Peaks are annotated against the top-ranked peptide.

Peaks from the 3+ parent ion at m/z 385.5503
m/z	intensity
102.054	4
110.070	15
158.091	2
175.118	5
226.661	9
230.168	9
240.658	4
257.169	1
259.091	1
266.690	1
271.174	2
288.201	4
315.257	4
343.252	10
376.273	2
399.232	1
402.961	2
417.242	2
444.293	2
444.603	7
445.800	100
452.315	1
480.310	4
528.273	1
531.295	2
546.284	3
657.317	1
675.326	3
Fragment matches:
- y1 +R, 175.118
- y2 +L, 288.201
- y3 +E, 417.242
- y4 +E, 546.284
- y5 +E, 675.326
- b1 +[TMT6plex]-L, 343.252
- b2 +H, 480.310
- b2++, 240.658
- y1-NH3, 158.091
- y2-NH3, 271.174
- y3-H2O, 399.232
- y4-H2O, 528.273
- y5-H2O, 657.317
- a1, 315.257
- a2, 452.315
- Imm-E, 102.054
- Imm-H, 110.070
- intact tag, 230.168
Shortlist:
* [TMT6plex]-LHEEELR - 65%
* [TMT6plex]-IHEEEIR - 35%
Neutral mass: 1153.629 Da

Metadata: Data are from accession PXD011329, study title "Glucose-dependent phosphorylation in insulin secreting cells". The biological source of the sample is Rattus norvegicus. The study asks how glucose stimulation changes protein phosphorylation and kinase activity over time in insulin-secreting rat beta-cells. INS-1E cells were exposed to high glucose (16.7 mM) or kept at low glucose (2.5 mM) for 5, 30 and 60 min. Samples were TMT10plex-multiplexed, so each run holds several conditions, and both phospho-enriched and non-enriched fractions were analysed. Recorded for this sample: strain: INS-1E; material: cell lysate; medium: Krebs-Ringer bicarbonate HEPES buffer; multiplexed conditions: high glucose 16.7 mM and low glucose 2.5 mM at 5, 30 and 60 min. The protease here was trypsin. The data come from LTQ Orbitrap Elite.